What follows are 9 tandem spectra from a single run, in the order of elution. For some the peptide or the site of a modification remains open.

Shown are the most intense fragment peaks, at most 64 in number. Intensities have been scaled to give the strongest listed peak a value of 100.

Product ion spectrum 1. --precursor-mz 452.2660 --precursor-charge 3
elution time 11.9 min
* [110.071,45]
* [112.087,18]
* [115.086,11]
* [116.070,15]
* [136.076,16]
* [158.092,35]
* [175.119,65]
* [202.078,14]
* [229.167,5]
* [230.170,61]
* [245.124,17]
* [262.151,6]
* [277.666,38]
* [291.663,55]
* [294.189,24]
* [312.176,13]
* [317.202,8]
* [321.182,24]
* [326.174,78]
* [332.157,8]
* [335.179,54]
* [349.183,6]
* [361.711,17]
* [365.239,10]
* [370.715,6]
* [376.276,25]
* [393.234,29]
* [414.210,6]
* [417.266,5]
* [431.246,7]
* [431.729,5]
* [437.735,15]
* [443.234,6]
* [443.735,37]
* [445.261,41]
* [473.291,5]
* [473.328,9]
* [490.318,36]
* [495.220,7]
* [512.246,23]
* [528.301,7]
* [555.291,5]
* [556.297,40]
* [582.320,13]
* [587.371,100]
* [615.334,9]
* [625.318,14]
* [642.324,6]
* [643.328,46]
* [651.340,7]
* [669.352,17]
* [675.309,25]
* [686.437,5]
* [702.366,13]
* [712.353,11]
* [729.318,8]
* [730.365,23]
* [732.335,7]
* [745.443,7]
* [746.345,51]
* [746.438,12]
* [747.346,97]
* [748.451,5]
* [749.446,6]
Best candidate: (+229.16)-SQHSVPNK(+229.16)
P(correct): 0.99
Monoisotopic mass: 1353.7770 Da
Precursor mass error: -0.6 ppm
Bonds covered: 7 of 7
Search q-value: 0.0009
Observed mass: 1353.776 Da
Peaks accounted for: 587.371 is y3, 326.174 is b4-H2O 2+, 230.170 is whole tag, 291.663 is b3 2+, 335.179 is b4 2+, 110.071 is imm. H, 445.261 is b2, 490.318 is y2, 376.276 is y1, 294.189 is y3 2+, 669.352 is b4, 582.320 is b3, 317.202 is b1, 651.340 is b4-H2O, 473.291 is y2-NH3, 417.266 is a2, 686.437 is y4

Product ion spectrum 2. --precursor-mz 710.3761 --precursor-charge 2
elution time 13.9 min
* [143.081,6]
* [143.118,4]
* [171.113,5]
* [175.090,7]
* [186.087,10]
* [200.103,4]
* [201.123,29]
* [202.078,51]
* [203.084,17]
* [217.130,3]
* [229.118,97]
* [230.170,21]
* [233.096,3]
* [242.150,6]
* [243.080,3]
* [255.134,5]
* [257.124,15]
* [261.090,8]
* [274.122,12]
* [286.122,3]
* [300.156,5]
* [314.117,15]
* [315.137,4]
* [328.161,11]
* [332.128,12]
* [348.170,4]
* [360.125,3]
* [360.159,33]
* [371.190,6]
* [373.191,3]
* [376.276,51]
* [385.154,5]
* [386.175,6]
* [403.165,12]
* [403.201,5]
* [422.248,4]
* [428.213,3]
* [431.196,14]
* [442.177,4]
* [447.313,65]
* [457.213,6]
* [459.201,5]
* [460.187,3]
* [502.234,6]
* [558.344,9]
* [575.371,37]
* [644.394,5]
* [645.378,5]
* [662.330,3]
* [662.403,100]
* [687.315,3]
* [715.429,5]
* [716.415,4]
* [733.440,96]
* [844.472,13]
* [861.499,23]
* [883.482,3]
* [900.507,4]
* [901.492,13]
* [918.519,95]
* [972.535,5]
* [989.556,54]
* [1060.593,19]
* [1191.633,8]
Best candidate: VEMAAGQASQAK(+229.16)
P(correct): 0.99
Monoisotopic mass: 1418.7391 Da
Precursor mass error: -1.0 ppm
Bonds covered: 10 of 11
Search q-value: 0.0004
Observed mass: 1418.738 Da
Peaks accounted for: 662.403 is y4, 229.118 is b2, 733.440 is y5, 918.519 is y7, 447.313 is y2, 989.556 is y8, 376.276 is y1, 575.371 is y3, 360.159 is b3, 201.123 is a2, 861.499 is y6, 230.170 is whole tag, 1060.593 is y9, 203.084 is int(MA), 314.117 is int(EMA-H2O), 257.124 is int(AGQ), 431.196 is b4, 901.492 is y7-NH3, 844.472 is y6-NH3, 332.128 is int(EMA), 274.122 is int(MAA), 403.165 is int(EMAA), 328.161 is int(AAGQ), 186.087 is int(GQ), 558.344 is y3-NH3, 1191.633 is y10, 261.090 is int(EM), 175.090 is int(MA-CO), 143.081 is int(AA), 502.234 is b5, 972.535 is y8-NH3, 715.429 is y5-H2O, 644.394 is y4-H2O, 645.378 is y4-NH3, 403.201 is a4, 200.103 is int(QA), 900.507 is y7-H2O, 422.248 is y6-H2O 2+, 716.415 is y5-NH3, 233.096 is int(EM-CO), 243.080 is int(EM-H2O), 687.315 is b7

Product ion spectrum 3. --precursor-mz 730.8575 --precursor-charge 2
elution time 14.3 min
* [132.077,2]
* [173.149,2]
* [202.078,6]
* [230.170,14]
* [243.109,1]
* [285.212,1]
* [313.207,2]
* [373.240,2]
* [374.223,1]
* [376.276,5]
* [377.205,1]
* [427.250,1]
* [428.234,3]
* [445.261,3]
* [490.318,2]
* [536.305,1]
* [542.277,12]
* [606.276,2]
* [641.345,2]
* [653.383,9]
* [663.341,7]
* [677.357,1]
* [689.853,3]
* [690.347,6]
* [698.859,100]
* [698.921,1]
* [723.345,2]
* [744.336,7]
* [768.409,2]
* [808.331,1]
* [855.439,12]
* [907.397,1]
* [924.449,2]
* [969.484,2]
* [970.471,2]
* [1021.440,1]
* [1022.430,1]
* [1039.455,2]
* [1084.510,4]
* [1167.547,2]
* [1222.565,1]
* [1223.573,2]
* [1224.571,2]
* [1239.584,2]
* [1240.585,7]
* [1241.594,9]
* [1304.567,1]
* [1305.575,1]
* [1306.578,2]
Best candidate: (+229.16)-M(+15.99)NN(+0.98)SDYNK(+229.16)
P(correct): 0.75
Competing matches: (+229.16)-M(+15.99)N(+0.98)NSDYNK(+229.16) - 0.20
Observed mass: 1459.700 Da
Peaks accounted for (first sequence): 698.859 is p-CH4SO 2+, 230.170 is whole tag, 855.439 is y5, 542.277 is b3-CH4SO, 653.383 is y3, 744.336 is b5-CH4SO, 376.276 is y1, 1084.510 is y7, 490.318 is y2, 606.276 is b3, 768.409 is y4, 970.471 is y6, 1021.440 is b7-CH4SO, 808.331 is b5, 377.205 is b1, 427.250 is b2-CH4SO, 907.397 is b6-CH4SO

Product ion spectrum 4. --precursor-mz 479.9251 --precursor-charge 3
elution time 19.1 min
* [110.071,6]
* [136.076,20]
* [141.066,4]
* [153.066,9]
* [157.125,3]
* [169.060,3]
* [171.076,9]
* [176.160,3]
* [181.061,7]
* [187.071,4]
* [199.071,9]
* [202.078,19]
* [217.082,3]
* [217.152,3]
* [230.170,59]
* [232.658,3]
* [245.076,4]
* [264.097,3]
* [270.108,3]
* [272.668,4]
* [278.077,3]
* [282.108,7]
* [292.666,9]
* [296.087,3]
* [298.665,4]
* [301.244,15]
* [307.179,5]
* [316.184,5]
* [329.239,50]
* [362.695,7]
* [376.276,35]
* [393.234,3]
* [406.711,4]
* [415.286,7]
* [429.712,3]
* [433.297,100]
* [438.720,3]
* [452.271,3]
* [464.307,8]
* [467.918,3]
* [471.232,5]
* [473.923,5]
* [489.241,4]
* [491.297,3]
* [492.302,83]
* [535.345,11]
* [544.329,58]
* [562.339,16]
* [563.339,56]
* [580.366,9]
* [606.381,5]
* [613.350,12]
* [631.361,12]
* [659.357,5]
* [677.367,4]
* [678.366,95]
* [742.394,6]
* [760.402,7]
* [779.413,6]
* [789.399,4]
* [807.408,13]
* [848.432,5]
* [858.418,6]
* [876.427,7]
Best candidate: (+229.16)-VYADES(-18.01)EGK(+229.16)
P(correct): 0.90
Monoisotopic mass: 1436.7553 Da
Precursor mass error: -1.3 ppm
Bonds covered: 8 of 8
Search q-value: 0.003
Observed mass: 1436.753 Da
Peaks accounted for: 433.297 is y2, 678.366 is b4, 492.302 is b2, 230.170 is whole tag, 544.329 is y3-H2O, 563.339 is b3, 329.239 is b1, 376.276 is y1, 136.076 is imm. Y, 562.339 is y3, 301.244 is a1, 807.408 is b5, 631.361 is y4, 613.350 is y4-H2O, 535.345 is a3, 199.071 is int(ES(-18.01)), 171.076 is int(ES(-18.01)-CO), 464.307 is a2, 760.402 is y5, 876.427 is b6, 181.061 is int(ES(-18.01)-H2O), 415.286 is y2-H2O, 742.394 is y5-H2O, 858.418 is b6-H2O, 779.413 is a5, 316.184 is y4 2+, 848.432 is a6, 307.179 is y4-H2O 2+, 473.923 is p-H2O 3+, 789.399 is b5-H2O, 187.071 is int(AD), 272.668 is y3-H2O 2+, 245.076 is int(DE), 217.082 is int(DE-CO), 217.152 is y2 2+

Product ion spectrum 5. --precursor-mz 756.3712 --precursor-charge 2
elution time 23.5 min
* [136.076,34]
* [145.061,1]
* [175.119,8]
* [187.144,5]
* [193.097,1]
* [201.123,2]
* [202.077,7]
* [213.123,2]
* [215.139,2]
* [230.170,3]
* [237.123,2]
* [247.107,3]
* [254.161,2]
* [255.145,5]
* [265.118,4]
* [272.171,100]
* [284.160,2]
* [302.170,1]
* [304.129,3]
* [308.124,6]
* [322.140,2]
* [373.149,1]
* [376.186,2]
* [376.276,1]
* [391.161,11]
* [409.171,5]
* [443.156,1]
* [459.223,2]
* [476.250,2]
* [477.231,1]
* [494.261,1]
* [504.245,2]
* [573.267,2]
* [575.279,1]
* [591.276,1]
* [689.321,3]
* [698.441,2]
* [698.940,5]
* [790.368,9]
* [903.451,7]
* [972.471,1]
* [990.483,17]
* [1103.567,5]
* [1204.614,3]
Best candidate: SGYTLSLTNTSDPR
P(correct): 0.99
Monoisotopic mass: 1510.7264 Da
Precursor mass error: +1.0 ppm
Bonds covered: 10 of 13
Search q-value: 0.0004
Observed mass: 1510.728 Da
Peaks accounted for: 272.171 is y2, 136.076 is imm. Y, 990.483 is y9, 391.161 is b4-H2O, 790.368 is y7, 175.119 is y1, 903.451 is y8, 308.124 is b3, 1103.567 is y10, 255.145 is y2-NH3, 409.171 is b4, 187.144 is int(TL-CO), 265.118 is int(YT), 247.107 is int(YT-H2O), 304.129 is int(GYT-H2O), 689.321 is y6, 1204.614 is y11, 504.245 is b5-H2O, 322.140 is int(GYT), 215.139 is int(TL), 201.123 is int(LS), 237.123 is int(YT-CO), 254.161 is y2-H2O, 284.160 is int(TLS-H2O), 302.170 is int(TLS), 591.276 is b6-H2O, 145.061 is b2, 972.471 is y9-H2O, 575.279 is y5

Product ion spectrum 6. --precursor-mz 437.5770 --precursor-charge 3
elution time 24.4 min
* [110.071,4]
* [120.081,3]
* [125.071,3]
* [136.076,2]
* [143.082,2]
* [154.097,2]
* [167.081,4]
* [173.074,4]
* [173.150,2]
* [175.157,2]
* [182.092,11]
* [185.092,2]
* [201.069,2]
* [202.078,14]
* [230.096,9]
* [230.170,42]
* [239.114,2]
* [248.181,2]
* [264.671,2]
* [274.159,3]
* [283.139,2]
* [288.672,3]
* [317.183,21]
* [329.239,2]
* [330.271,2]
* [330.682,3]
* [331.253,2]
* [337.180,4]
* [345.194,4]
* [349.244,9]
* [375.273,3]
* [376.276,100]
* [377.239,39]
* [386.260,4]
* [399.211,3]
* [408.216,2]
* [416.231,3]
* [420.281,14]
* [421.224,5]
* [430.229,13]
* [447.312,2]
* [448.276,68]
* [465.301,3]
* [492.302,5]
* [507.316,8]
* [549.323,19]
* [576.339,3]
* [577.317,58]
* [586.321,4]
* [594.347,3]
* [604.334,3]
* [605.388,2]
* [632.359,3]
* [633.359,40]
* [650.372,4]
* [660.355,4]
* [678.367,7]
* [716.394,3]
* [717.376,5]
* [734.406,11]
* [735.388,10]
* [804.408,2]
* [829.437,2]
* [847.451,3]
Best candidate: (+229.16)-FAETGS(-18.01)MK(+229.16)
P(correct): 0.90
Monoisotopic mass: 1309.7106 Da
Precursor mass error: -1.1 ppm
Bonds covered: 7 of 7
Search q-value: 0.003
Observed mass: 1309.709 Da
Peaks accounted for: 376.276 is y1, 448.276 is b2, 577.317 is b3, 230.170 is whole tag, 633.359 is y4, 377.239 is b1, 317.183 is y4 2+, 549.323 is a3, 420.281 is a2, 734.406 is y5, 735.388 is b5, 349.244 is a1, 507.316 is y2, 678.367 is b4, 717.376 is b5-H2O, 650.372 is a4, 173.074 is int(S(-18.01)M-CO), 660.355 is b4-H2O, 576.339 is y3, 716.394 is y5-H2O, 120.081 is imm. F, 288.672 is y3 2+, 201.069 is int(S(-18.01)M), 804.408 is b6

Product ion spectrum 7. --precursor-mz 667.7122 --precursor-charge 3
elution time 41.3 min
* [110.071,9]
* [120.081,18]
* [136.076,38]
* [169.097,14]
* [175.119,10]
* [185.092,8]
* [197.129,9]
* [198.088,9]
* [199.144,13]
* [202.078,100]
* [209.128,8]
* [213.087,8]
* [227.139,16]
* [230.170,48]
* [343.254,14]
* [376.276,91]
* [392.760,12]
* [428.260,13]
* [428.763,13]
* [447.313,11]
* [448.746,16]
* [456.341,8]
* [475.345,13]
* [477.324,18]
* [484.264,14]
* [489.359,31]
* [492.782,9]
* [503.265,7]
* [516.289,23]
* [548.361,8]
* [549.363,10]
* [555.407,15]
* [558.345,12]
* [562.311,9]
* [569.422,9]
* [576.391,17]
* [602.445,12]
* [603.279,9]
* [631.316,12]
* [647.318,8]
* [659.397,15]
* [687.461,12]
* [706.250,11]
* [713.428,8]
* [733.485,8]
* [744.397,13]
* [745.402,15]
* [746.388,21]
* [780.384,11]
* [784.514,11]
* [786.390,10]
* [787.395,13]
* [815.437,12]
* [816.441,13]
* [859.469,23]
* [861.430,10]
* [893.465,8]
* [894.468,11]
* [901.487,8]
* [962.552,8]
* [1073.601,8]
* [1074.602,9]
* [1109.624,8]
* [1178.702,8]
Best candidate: (+229.16)-NTLTITEALAIN(+0.98)GGLNR
P(correct): 0.85
Competing matches: other - 0.15
Monoisotopic mass: 2000.1105 Da
Precursor mass error: +2.1 ppm
Bonds covered: 8 of 16
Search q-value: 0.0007
Observed mass: 2000.115 Da
Peaks accounted for: 230.170 is whole tag, 516.289 is y5, 659.397 is b4, 744.397 is y7, 815.437 is y8, 631.316 is y6, 558.345 is b3, 175.119 is y1, 1074.602 is b8 M+1, 1073.601 is b8

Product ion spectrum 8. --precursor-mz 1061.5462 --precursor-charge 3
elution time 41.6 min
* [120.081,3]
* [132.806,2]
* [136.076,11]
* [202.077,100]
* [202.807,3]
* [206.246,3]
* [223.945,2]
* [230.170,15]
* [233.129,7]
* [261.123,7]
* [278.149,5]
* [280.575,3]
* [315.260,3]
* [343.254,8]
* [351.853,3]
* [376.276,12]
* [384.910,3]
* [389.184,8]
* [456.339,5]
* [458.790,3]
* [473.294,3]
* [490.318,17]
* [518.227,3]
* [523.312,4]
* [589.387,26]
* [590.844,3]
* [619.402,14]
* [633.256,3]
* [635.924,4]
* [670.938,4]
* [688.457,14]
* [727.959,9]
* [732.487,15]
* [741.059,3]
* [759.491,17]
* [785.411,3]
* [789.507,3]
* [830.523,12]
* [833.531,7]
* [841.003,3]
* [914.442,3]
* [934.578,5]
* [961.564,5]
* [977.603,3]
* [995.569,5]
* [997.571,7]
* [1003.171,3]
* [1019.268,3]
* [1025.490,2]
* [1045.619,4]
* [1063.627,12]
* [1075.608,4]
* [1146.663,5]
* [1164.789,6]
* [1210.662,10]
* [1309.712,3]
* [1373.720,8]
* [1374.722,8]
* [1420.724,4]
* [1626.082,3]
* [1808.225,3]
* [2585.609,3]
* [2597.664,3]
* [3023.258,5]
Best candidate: (+229.16)-ILYITTEM(+15.99)YPYQEDTNMAAVVNK(+229.16) with an M+1 precursor
P(correct): 0.99
Monoisotopic mass: 3180.6129 Da
Bonds covered: 18 of 22
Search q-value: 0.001
Observed mass: 3181.617 Da (M+1 peak)
Peaks accounted for: 589.387 is y3, 490.318 is y2, 759.491 is y5, 230.170 is whole tag, 732.487 is b4, 619.402 is b3, 688.457 is y4, 376.276 is y1, 1063.627 is b7, 830.523 is y6, 136.076 is imm. Y, 1210.662 is b8, 343.254 is b1, 389.184 is int(PYQ), 1374.722 is b9 M+1, 1373.720 is b9, 261.123 is int(YP), 833.531 is b5, 233.129 is int(YP-CO), 934.578 is b6, 1146.663 is b8-CH4SO, 456.339 is b2, 961.564 is y7, 1075.608 is y8, 1045.619 is b7-H2O, 1420.724 is y11, 518.227 is int(PYQE), 315.260 is a1, 473.294 is y2-NH3, 633.256 is int(PYQED)

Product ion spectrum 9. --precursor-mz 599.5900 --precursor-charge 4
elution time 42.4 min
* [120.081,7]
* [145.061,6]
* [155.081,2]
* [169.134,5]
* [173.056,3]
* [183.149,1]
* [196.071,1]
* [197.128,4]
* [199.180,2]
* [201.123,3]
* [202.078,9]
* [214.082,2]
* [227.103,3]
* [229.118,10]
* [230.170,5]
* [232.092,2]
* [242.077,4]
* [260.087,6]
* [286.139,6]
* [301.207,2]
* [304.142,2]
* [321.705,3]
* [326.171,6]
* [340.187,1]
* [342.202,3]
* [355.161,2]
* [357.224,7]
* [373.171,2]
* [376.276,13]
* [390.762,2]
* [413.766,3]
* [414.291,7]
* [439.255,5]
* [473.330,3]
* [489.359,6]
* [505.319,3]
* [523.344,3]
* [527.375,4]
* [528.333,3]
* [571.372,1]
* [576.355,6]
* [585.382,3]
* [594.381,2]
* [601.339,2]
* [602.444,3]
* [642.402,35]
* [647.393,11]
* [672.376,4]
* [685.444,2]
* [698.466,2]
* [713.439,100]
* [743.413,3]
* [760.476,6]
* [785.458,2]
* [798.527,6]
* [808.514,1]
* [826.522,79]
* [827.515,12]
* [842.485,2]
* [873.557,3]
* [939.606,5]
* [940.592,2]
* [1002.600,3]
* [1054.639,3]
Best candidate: (+229.16)-IEEALGETAIFPGLEAFK(+229.16) with an M+2 precursor
P(correct): 0.80
Competing matches: other - 0.20
Observed mass: 2394.331 Da (M+2 peak)
Peaks accounted for: 376.276 is y1, 120.081 is imm. F, 230.170 is whole tag, 672.376 is b4, 523.344 is y2, 785.458 is b5, 594.381 is y3, 601.339 is b3, 842.485 is b6

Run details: The sample is from Chryseobacterium sp. P567. Recorded for this sample: strain: WX1; material: cells; time: 24 h; medium: doxycycline degradation medium. Protease used: trypsin. Instrument = Orbitrap Exploris 480; fragmentation = HCD.